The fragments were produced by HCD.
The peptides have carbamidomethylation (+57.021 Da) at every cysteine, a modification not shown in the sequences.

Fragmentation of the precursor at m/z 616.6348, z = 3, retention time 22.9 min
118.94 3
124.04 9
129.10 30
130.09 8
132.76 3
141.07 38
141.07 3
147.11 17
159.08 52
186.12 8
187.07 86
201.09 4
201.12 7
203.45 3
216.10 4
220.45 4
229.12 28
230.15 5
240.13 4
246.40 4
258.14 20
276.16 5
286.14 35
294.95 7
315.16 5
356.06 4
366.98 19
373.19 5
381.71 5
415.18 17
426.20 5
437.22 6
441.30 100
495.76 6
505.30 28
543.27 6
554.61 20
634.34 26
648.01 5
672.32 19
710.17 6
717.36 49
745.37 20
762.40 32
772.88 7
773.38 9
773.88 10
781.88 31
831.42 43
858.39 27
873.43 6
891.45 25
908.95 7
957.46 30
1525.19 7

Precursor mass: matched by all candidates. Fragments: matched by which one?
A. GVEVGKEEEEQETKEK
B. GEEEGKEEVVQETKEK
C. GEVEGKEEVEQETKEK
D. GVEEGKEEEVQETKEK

C: GEVEGKEEVEQETKEK.

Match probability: 99%
What each peak is: [(147.11, "y1"), (276.16, "y2"), (505.30, "y4"), (634.34, "y5"), (762.40, "y6"), (381.71, "y6++"), (891.45, "y7"), (495.76, "y8++"), (717.36, "y12++"), (781.88, "y13++"), (831.42, "y14++"), (554.61, "y14+++"), (187.07, "b2"), (286.14, "b3"), (415.18, "b4"), (858.39, "b8"), (957.46, "b9"), (129.10, "y1-H2O"), (130.09, "y1-NH3"), (745.37, "y6-NH3"), (373.19, "y6-NH3++"), (873.43, "y7-H2O"), (437.22, "y7-H2O++"), (772.88, "y13-H2O++"), (773.38, "y13-NH3++"), (159.08, "a2"), (258.14, "a3"), (186.12, "int(GK)"), (201.12, "int(EV-CO)"), (229.12, "int(EV)"), (230.15, "int(TK)"), (315.16, "int(EGK)"), (773.88, "y13-NH3++ isotope")]